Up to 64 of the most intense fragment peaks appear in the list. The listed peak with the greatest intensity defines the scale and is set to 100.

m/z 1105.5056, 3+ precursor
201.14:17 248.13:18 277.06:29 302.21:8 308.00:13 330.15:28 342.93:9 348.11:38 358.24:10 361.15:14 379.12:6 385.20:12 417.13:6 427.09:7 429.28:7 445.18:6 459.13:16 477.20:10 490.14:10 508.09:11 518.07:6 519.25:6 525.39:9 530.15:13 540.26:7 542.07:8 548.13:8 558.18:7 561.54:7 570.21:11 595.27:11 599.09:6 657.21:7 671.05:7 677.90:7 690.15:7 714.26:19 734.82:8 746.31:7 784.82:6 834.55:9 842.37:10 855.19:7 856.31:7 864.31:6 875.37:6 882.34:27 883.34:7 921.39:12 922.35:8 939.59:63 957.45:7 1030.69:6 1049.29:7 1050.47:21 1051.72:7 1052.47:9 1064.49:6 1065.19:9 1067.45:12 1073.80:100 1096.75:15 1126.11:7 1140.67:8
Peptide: EAFEAC[+57.0215]M[+15.9949]PIFSLMGENIQYQGPAGSGQHTK (prob. 0.80); EAFEAC[+57.0215]MPIFSLM[+15.9949]GENIQYQGPAGSGQHTK (prob. 0.20)
From protein: Uncharacterized oxidoreductase YkwC (ykwC, O34948); Location: 143-172; Species: Bacillus subtilis
What each peak is, assuming the first:
201.14 17 b2
248.13 18 y2
277.06 29 none
302.21 8 none
308.00 13 none
330.15 28 b3-H2O
342.93 9 none
348.11 38 b3
358.24 10 none
361.15 14 none
379.12 6 none
385.20 12 y3
417.13 6 none
427.09 7 none
429.28 7 none
445.18 6 none
459.13 16 b4-H2O
477.20 10 b4
490.14 10 none
508.09 11 none
518.07 6 none
519.25 6 none
525.39 9 none
530.15 13 b5-H2O
540.26 7 none
542.07 8 none
548.13 8 b5
558.18 7 none
561.54 7 none
570.21 11 y5
595.27 11 none
599.09 6 none
657.21 7 y6
671.05 7 none
677.90 7 none
690.15 7 b6-H2O
714.26 19 y7
734.82 8 none
746.31 7 none
784.82 6 none
834.55 9 none
842.37 10 none
855.19 7 b7
856.31 7 none
864.31 6 none
875.37 6 none
882.34 27 y9
883.34 7 y9 iso1
921.39 12 y10-H2O
922.35 8 none
939.59 63 y10
957.45 7 none
1030.69 6 none
1049.29 7 none
1050.47 21 y11-NH3
1051.72 7 none
1052.47 9 y20 2+
1064.49 6 none
1065.19 9 none
1067.45 12 y11
1073.80 100 none
1096.75 15 none
1126.11 7 none
1140.67 8 none

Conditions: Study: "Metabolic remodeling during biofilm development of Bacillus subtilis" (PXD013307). The sample comes from Bacillus subtilis subsp. subtilis NCIB 3610 = ATCC 6051 = DSM 10. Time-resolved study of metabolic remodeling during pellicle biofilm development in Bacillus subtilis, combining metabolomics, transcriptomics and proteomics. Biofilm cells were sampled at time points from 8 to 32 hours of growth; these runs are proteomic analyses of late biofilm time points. Sample details: strain: NCIB 3610; material: pellicle biofilm cells; time: 32 h. Cleaved with trypsin. The data were collected using HCD fragmentation. Fragments were measured at unit resolution, so match them within 0.5 m/z.